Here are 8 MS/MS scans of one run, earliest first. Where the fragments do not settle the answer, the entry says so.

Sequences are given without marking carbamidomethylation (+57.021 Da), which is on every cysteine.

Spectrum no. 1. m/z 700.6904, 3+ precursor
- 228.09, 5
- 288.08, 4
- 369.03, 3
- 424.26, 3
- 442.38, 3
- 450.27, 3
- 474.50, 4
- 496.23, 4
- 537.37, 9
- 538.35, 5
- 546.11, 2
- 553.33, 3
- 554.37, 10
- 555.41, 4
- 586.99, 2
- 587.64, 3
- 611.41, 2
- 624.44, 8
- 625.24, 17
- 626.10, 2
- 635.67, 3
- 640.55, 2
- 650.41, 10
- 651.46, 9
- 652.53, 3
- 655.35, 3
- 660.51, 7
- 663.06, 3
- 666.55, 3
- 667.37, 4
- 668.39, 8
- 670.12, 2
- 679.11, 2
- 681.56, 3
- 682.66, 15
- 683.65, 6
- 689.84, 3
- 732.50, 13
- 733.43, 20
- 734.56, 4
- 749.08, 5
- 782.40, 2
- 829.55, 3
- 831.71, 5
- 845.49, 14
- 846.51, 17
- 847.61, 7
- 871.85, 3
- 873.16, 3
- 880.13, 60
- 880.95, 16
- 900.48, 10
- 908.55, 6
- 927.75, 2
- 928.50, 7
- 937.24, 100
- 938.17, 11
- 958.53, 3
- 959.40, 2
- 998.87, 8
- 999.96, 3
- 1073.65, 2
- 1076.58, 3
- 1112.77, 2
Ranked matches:
1. NINPSNVLIHSESAGASAYR - near certain
Ion assignments:
- 228.09, 5 (b2)
- 288.08, 4 (?)
- 369.03, 3 (?)
- 424.26, 3 (?)
- 442.38, 3 (?)
- 450.27, 3 (?)
- 474.50, 4 (?)
- 496.23, 4 (y4)
- 537.37, 9 (?)
- 538.35, 5 (?)
- 546.11, 2 (?)
- 553.33, 3 (?)
- 554.37, 10 (?)
- 555.41, 4 (?)
- 586.99, 2 (?)
- 587.64, 3 (?)
- 611.41, 2 (?)
- 624.44, 8 (y6)
- 625.24, 17 (y18^3 or y12^2)
- 626.10, 2 (?)
- 635.67, 3 (?)
- 640.55, 2 (?)
- 650.41, 10 (?)
- 651.46, 9 (?)
- 652.53, 3 (?)
- 655.35, 3 (?)
- 660.51, 7 (?)
- 663.06, 3 (?)
- 666.55, 3 (?)
- 667.37, 4 (?)
- 668.39, 8 (?)
- 670.12, 2 (?)
- 679.11, 2 (?)
- 681.56, 3 (y13^2)
- 682.66, 15 (?)
- 683.65, 6 (?)
- 689.84, 3 (?)
- 732.50, 13 (?)
- 733.43, 20 (?)
- 734.56, 4 (?)
- 749.08, 5 (?)
- 782.40, 2 (y8)
- 829.55, 3 (?)
- 831.71, 5 (?)
- 845.49, 14 (?)
- 846.51, 17 (b17^2)
- 847.61, 7 (?)
- 871.85, 3 (?)
- 873.16, 3 (?)
- 880.13, 60 (y17^2)
- 880.95, 16 (?)
- 900.48, 10 (?)
- 908.55, 6 (?)
- 927.75, 2 (?)
- 928.50, 7 (?)
- 937.24, 100 (y18^2)
- 938.17, 11 (?)
- 958.53, 3 (?)
- 959.40, 2 (?)
- 998.87, 8 (?)
- 999.96, 3 (?)
- 1073.65, 2 (?)
- 1076.58, 3 (?)
- 1112.77, 2 (?)

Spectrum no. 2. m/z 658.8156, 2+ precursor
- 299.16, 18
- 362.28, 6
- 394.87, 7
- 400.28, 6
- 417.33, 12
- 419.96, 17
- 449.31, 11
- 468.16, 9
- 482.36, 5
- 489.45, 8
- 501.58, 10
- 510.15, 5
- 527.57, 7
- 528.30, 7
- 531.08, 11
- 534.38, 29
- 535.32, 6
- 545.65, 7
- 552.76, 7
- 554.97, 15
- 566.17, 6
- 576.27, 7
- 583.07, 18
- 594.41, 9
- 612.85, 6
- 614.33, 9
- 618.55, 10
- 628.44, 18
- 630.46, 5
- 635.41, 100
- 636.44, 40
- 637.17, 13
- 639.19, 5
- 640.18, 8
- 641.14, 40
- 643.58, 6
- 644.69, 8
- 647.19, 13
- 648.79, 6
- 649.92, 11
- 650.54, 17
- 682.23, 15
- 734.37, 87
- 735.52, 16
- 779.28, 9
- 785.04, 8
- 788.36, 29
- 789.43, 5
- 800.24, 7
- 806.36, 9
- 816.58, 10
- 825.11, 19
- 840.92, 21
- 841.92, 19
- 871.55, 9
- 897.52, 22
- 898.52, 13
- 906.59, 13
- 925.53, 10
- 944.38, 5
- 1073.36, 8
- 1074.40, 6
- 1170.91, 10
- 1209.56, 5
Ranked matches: none found

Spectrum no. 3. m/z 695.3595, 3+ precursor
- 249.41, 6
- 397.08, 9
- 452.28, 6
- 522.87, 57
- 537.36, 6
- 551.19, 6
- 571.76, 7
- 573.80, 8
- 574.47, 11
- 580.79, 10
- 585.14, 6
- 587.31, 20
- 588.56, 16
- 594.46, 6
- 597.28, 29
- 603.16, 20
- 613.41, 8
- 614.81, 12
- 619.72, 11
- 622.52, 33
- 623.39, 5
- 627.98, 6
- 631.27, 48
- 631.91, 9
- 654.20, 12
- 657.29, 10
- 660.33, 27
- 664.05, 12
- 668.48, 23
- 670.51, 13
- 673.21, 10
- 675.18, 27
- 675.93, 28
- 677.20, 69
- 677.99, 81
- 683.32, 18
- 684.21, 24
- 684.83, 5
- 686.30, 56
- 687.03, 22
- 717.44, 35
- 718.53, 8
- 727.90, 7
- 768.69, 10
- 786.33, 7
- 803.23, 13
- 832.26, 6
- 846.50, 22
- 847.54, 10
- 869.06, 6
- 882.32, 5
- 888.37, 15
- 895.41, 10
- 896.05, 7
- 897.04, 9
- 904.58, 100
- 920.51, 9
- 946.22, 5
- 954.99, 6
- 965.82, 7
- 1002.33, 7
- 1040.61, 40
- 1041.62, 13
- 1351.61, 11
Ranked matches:
1. YIAALQHENPTEGGPFLAR - very likely
Ion assignments:
- 249.41, 6 (?)
- 397.08, 9 (?)
- 452.28, 6 (?)
- 522.87, 57 (y10^2)
- 537.36, 6 (?)
- 551.19, 6 (?)
- 571.76, 7 (?)
- 573.80, 8 (?)
- 574.47, 11 (?)
- 580.79, 10 (?)
- 585.14, 6 (?)
- 587.31, 20 (?)
- 588.56, 16 (?)
- 594.46, 6 (?)
- 597.28, 29 (?)
- 603.16, 20 (?)
- 613.41, 8 (?)
- 614.81, 12 (?)
- 619.72, 11 (b11^2)
- 622.52, 33 (?)
- 623.39, 5 (?)
- 627.98, 6 (?)
- 631.27, 48 (?)
- 631.91, 9 (?)
- 654.20, 12 (?)
- 657.29, 10 (?)
- 660.33, 27 (y6 or b6)
- 664.05, 12 (?)
- 668.48, 23 (?)
- 670.51, 13 (?)
- 673.21, 10 (?)
- 675.18, 27 (?)
- 675.93, 28 (?)
- 677.20, 69 (?)
- 677.99, 81 (?)
- 683.32, 18 (?)
- 684.21, 24 (b12^2)
- 684.83, 5 (?)
- 686.30, 56 (?)
- 687.03, 22 (?)
- 717.44, 35 (y7)
- 718.53, 8 (y7 M+1)
- 727.90, 7 (?)
- 768.69, 10 (?)
- 786.33, 7 (?)
- 803.23, 13 (?)
- 832.26, 6 (?)
- 846.50, 22 (y8)
- 847.54, 10 (y8 M+1)
- 869.06, 6 (y16^2)
- 882.32, 5 (?)
- 888.37, 15 (?)
- 895.41, 10 (y17-H2O^2)
- 896.05, 7 (?)
- 897.04, 9 (?)
- 904.58, 100 (y17^2)
- 920.51, 9 (?)
- 946.22, 5 (?)
- 954.99, 6 (?)
- 965.82, 7 (?)
- 1002.33, 7 (?)
- 1040.61, 40 (b9)
- 1041.62, 13 (b9 M+1)
- 1351.61, 11 (?)

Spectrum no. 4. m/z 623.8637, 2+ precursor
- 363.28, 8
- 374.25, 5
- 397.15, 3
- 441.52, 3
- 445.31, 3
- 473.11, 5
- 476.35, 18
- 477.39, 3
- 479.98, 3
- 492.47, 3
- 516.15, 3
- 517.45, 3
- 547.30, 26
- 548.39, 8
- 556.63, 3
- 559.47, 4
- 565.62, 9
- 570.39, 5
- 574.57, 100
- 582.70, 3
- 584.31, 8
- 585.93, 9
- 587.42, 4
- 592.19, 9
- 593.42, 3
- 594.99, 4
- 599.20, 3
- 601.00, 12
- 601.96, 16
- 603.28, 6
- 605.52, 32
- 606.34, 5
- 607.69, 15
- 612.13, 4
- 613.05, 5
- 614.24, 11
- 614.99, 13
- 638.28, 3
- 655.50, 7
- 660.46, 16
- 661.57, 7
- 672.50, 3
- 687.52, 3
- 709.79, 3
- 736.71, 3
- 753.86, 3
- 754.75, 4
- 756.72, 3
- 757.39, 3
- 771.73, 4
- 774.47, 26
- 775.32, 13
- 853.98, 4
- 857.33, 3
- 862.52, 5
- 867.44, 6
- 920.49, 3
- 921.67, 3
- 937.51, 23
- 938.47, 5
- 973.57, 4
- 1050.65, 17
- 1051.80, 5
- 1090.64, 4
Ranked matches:
1. VPLYNLALSTR - near certain
Ion assignments:
- 363.28, 8 (y3)
- 374.25, 5 (?)
- 397.15, 3 (?)
- 441.52, 3 (?)
- 445.31, 3 (a4)
- 473.11, 5 (?)
- 476.35, 18 (y4)
- 477.39, 3 (y4 M+1)
- 479.98, 3 (?)
- 492.47, 3 (?)
- 516.15, 3 (?)
- 517.45, 3 (?)
- 547.30, 26 (y5)
- 548.39, 8 (y5 M+1)
- 556.63, 3 (?)
- 559.47, 4 (?)
- 565.62, 9 (?)
- 570.39, 5 (b5-NH3)
- 574.57, 100 (y10^2)
- 582.70, 3 (?)
- 584.31, 8 (?)
- 585.93, 9 (?)
- 587.42, 4 (b5)
- 592.19, 9 (?)
- 593.42, 3 (?)
- 594.99, 4 (?)
- 599.20, 3 (?)
- 601.00, 12 (?)
- 601.96, 16 (?)
- 603.28, 6 (?)
- 605.52, 32 (?)
- 606.34, 5 (?)
- 607.69, 15 (?)
- 612.13, 4 (?)
- 613.05, 5 (?)
- 614.24, 11 (?)
- 614.99, 13 (parent-H2O^2)
- 638.28, 3 (?)
- 655.50, 7 (?)
- 660.46, 16 (y6)
- 661.57, 7 (y6 M+1)
- 672.50, 3 (a6)
- 687.52, 3 (?)
- 709.79, 3 (?)
- 736.71, 3 (?)
- 753.86, 3 (?)
- 754.75, 4 (?)
- 756.72, 3 (?)
- 757.39, 3 (?)
- 771.73, 4 (?)
- 774.47, 26 (y7)
- 775.32, 13 (y7 M+1)
- 853.98, 4 (?)
- 857.33, 3 (?)
- 862.52, 5 (?)
- 867.44, 6 (?)
- 920.49, 3 (y8-NH3)
- 921.67, 3 (?)
- 937.51, 23 (y8)
- 938.47, 5 (y8 M+1)
- 973.57, 4 (?)
- 1050.65, 17 (y9)
- 1051.80, 5 (y9 M+1)
- 1090.64, 4 (?)

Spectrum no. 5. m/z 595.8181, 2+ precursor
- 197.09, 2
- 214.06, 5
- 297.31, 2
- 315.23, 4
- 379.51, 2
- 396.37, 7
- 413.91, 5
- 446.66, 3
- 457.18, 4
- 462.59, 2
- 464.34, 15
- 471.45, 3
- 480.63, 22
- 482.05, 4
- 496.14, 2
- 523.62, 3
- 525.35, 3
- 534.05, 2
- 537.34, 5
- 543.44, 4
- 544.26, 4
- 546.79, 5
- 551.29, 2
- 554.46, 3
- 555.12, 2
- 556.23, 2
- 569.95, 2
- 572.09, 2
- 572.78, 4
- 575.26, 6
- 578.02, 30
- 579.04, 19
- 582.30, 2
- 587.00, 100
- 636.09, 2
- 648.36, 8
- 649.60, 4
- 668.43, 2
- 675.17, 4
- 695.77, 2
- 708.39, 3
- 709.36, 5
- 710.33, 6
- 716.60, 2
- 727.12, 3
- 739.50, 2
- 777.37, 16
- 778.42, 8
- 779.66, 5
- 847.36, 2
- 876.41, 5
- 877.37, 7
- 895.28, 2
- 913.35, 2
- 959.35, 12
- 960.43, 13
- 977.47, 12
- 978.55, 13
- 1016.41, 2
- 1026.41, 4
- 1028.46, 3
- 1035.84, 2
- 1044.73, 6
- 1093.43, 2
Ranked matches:
1. VNTVEALWMK - near certain
Ion assignments:
- 197.09, 2 (b2-NH3)
- 214.06, 5 (b2)
- 297.31, 2 (?)
- 315.23, 4 (b3)
- 379.51, 2 (?)
- 396.37, 7 (?)
- 413.91, 5 (?)
- 446.66, 3 (?)
- 457.18, 4 (?)
- 462.59, 2 (?)
- 464.34, 15 (y3)
- 471.45, 3 (?)
- 480.63, 22 (?)
- 482.05, 4 (?)
- 496.14, 2 (?)
- 523.62, 3 (?)
- 525.35, 3 (b5-H2O)
- 534.05, 2 (?)
- 537.34, 5 (?)
- 543.44, 4 (?)
- 544.26, 4 (?)
- 546.79, 5 (?)
- 551.29, 2 (?)
- 554.46, 3 (?)
- 555.12, 2 (?)
- 556.23, 2 (?)
- 569.95, 2 (?)
- 572.09, 2 (?)
- 572.78, 4 (?)
- 575.26, 6 (?)
- 578.02, 30 (?)
- 579.04, 19 (?)
- 582.30, 2 (?)
- 587.00, 100 (parent-H2O^2)
- 636.09, 2 (?)
- 648.36, 8 (y5)
- 649.60, 4 (?)
- 668.43, 2 (?)
- 675.17, 4 (?)
- 695.77, 2 (?)
- 708.39, 3 (?)
- 709.36, 5 (b7-H2O)
- 710.33, 6 (b7-NH3)
- 716.60, 2 (?)
- 727.12, 3 (?)
- 739.50, 2 (?)
- 777.37, 16 (y6)
- 778.42, 8 (y6 M+1)
- 779.66, 5 (?)
- 847.36, 2 (?)
- 876.41, 5 (y7)
- 877.37, 7 (?)
- 895.28, 2 (?)
- 913.35, 2 (?)
- 959.35, 12 (?)
- 960.43, 13 (y8-NH3)
- 977.47, 12 (y8)
- 978.55, 13 (?)
- 1016.41, 2 (?)
- 1026.41, 4 (b9-H2O)
- 1028.46, 3 (?)
- 1035.84, 2 (?)
- 1044.73, 6 (?)
- 1093.43, 2 (?)

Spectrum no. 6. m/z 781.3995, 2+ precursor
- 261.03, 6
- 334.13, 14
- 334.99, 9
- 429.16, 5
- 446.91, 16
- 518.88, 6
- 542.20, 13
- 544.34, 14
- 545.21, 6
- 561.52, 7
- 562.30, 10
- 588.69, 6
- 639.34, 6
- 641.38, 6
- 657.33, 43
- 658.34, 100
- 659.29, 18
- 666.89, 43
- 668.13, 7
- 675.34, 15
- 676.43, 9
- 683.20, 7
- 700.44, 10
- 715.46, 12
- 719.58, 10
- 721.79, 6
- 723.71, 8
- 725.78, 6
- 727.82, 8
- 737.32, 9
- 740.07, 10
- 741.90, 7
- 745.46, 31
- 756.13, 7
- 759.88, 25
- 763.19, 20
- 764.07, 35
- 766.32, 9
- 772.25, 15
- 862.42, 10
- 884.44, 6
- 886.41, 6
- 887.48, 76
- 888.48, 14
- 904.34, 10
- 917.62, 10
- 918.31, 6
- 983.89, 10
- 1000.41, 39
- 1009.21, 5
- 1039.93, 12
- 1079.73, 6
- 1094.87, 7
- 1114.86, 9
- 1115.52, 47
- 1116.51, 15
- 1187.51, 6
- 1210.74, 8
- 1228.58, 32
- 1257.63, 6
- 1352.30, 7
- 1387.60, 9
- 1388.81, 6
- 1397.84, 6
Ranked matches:
1. SFVLDINDPEGSLR - near certain
Ion assignments:
- 261.03, 6 (?)
- 334.13, 14 (b3)
- 334.99, 9 (?)
- 429.16, 5 (b4-H2O)
- 446.91, 16 (?)
- 518.88, 6 (?)
- 542.20, 13 (?)
- 544.34, 14 (b5-H2O or y5-NH3)
- 545.21, 6 (?)
- 561.52, 7 (?)
- 562.30, 10 (b5)
- 588.69, 6 (?)
- 639.34, 6 (?)
- 641.38, 6 (y6-NH3)
- 657.33, 43 (b6-H2O)
- 658.34, 100 (y6)
- 659.29, 18 (y6 M+1)
- 666.89, 43 (?)
- 668.13, 7 (?)
- 675.34, 15 (b6)
- 676.43, 9 (?)
- 683.20, 7 (?)
- 700.44, 10 (?)
- 715.46, 12 (?)
- 719.58, 10 (?)
- 721.79, 6 (?)
- 723.71, 8 (?)
- 725.78, 6 (?)
- 727.82, 8 (?)
- 737.32, 9 (?)
- 740.07, 10 (?)
- 741.90, 7 (?)
- 745.46, 31 (?)
- 756.13, 7 (?)
- 759.88, 25 (?)
- 763.19, 20 (?)
- 764.07, 35 (?)
- 766.32, 9 (?)
- 772.25, 15 (?)
- 862.42, 10 (?)
- 884.44, 6 (?)
- 886.41, 6 (b8-H2O)
- 887.48, 76 (y8)
- 888.48, 14 (y8 M+1)
- 904.34, 10 (b8)
- 917.62, 10 (?)
- 918.31, 6 (?)
- 983.89, 10 (?)
- 1000.41, 39 (y9)
- 1009.21, 5 (?)
- 1039.93, 12 (?)
- 1079.73, 6 (?)
- 1094.87, 7 (?)
- 1114.86, 9 (?)
- 1115.52, 47 (y10)
- 1116.51, 15 (y10 M+1)
- 1187.51, 6 (b11)
- 1210.74, 8 (?)
- 1228.58, 32 (y11)
- 1257.63, 6 (b12-NH3)
- 1352.30, 7 (?)
- 1387.60, 9 (b13)
- 1388.81, 6 (?)
- 1397.84, 6 (?)

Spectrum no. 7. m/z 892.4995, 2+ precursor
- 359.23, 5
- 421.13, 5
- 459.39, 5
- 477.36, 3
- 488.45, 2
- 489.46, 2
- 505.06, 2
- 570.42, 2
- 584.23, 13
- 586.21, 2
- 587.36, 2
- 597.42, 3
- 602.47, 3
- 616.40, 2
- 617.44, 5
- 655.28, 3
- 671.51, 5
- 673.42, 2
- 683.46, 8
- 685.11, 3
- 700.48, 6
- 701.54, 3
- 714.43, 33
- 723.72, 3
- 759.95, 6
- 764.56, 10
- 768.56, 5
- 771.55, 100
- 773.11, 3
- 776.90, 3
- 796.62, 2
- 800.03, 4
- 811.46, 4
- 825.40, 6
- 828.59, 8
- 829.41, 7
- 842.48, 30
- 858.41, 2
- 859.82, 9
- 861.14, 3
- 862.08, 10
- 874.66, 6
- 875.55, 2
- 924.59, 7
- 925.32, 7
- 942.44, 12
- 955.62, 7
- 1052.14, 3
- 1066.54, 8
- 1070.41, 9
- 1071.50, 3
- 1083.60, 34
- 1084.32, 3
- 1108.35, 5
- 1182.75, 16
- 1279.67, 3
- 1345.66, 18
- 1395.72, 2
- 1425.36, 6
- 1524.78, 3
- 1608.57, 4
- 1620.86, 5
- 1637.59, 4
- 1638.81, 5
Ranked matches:
1. EIPVYVQLQPEEVLK - near certain
Ion assignments:
- 359.23, 5 (y3)
- 421.13, 5 (b4-H2O)
- 459.39, 5 (?)
- 477.36, 3 (?)
- 488.45, 2 (y4)
- 489.46, 2 (?)
- 505.06, 2 (?)
- 570.42, 2 (?)
- 584.23, 13 (b5-H2O)
- 586.21, 2 (?)
- 587.36, 2 (?)
- 597.42, 3 (?)
- 602.47, 3 (b5)
- 616.40, 2 (?)
- 617.44, 5 (y5)
- 655.28, 3 (?)
- 671.51, 5 (?)
- 673.42, 2 (?)
- 683.46, 8 (b6-H2O)
- 685.11, 3 (?)
- 700.48, 6 (?)
- 701.54, 3 (?)
- 714.43, 33 (y6)
- 723.72, 3 (?)
- 759.95, 6 (?)
- 764.56, 10 (?)
- 768.56, 5 (?)
- 771.55, 100 (y13^2)
- 773.11, 3 (?)
- 776.90, 3 (?)
- 796.62, 2 (?)
- 800.03, 4 (?)
- 811.46, 4 (b7-H2O)
- 825.40, 6 (y7-NH3)
- 828.59, 8 (?)
- 829.41, 7 (?)
- 842.48, 30 (y7)
- 858.41, 2 (?)
- 859.82, 9 (?)
- 861.14, 3 (?)
- 862.08, 10 (?)
- 874.66, 6 (?)
- 875.55, 2 (?)
- 924.59, 7 (b8-H2O)
- 925.32, 7 (?)
- 942.44, 12 (b8)
- 955.62, 7 (y8)
- 1052.14, 3 (?)
- 1066.54, 8 (y9-NH3)
- 1070.41, 9 (b9)
- 1071.50, 3 (b9 M+1)
- 1083.60, 34 (y9)
- 1084.32, 3 (?)
- 1108.35, 5 (?)
- 1182.75, 16 (y10)
- 1279.67, 3 (b11-NH3)
- 1345.66, 18 (y11)
- 1395.72, 2 (?)
- 1425.36, 6 (?)
- 1524.78, 3 (?)
- 1608.57, 4 (?)
- 1620.86, 5 (b14-NH3)
- 1637.59, 4 (?)
- 1638.81, 5 (?)

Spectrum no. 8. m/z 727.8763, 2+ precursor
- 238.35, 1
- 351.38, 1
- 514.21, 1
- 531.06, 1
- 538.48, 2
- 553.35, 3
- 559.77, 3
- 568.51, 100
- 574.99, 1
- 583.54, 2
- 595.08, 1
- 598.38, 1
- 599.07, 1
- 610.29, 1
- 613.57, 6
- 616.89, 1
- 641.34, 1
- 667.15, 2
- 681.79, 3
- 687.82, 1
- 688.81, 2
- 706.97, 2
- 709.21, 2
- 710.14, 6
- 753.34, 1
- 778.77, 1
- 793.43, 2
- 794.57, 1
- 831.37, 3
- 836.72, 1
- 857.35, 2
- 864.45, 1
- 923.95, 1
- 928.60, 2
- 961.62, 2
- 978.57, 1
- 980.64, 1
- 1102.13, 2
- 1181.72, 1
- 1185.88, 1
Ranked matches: unknown

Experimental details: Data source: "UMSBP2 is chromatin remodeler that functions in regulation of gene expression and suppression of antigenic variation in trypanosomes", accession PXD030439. The sample originates from Trypanosoma brucei. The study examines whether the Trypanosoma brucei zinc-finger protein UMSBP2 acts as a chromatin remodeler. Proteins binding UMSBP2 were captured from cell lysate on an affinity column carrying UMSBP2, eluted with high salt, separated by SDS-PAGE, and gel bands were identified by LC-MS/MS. Sample conditions: material: cell lysate; treatment: affinity pull-down with TbUMSBP2 bait; extract: high-salt eluate, SDS-PAGE gel band, tryptic digest. Protein cleavage by trypsin. Recorded with CID fragmentation (instrument: LTQ Orbitrap). The fragment scans are low resolution (about ±0.5 m/z).